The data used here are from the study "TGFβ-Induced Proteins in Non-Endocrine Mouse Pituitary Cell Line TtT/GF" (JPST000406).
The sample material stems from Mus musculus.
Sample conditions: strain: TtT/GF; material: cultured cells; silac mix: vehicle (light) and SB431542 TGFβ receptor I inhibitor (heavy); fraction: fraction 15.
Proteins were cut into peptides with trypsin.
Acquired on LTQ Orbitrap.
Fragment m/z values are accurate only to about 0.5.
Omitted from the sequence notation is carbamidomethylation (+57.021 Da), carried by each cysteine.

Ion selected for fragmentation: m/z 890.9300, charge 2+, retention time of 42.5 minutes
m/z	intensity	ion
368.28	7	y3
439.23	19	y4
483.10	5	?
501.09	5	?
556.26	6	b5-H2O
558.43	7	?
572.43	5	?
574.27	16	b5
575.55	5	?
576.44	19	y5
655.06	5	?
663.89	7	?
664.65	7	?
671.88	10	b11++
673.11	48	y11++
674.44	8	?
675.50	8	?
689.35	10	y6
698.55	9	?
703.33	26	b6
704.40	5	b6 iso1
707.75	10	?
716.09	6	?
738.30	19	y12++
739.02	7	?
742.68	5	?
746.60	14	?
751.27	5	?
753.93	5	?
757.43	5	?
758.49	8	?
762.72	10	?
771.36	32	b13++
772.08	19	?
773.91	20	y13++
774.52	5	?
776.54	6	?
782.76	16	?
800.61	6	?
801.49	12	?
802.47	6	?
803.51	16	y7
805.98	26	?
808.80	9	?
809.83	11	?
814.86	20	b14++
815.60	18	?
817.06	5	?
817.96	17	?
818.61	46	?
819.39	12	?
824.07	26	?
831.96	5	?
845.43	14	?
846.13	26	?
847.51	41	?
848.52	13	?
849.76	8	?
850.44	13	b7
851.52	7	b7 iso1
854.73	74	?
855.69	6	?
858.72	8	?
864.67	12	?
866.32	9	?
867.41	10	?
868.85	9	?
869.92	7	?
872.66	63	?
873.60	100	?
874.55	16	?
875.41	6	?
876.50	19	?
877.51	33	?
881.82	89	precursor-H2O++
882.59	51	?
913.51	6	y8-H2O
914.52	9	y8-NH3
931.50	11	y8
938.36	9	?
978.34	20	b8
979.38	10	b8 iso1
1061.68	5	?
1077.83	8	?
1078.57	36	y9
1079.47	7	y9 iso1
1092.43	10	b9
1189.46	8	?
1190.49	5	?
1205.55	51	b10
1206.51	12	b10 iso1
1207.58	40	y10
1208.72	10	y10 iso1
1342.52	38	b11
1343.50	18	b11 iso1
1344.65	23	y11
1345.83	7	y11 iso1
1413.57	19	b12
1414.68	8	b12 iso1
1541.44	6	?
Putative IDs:
  FSAMHEFQNLHAQSK[Label:13C(6)] [99%]
PTMs: a heavy SILAC label on K15 | Calculated monoisotopic mass: 1779.8458 Da | Precursor error: -0.2 ppm | Explained intensity: 43% | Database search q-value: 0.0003 | Taxon: Mus musculus | Residues the ladder does not order: F1-S2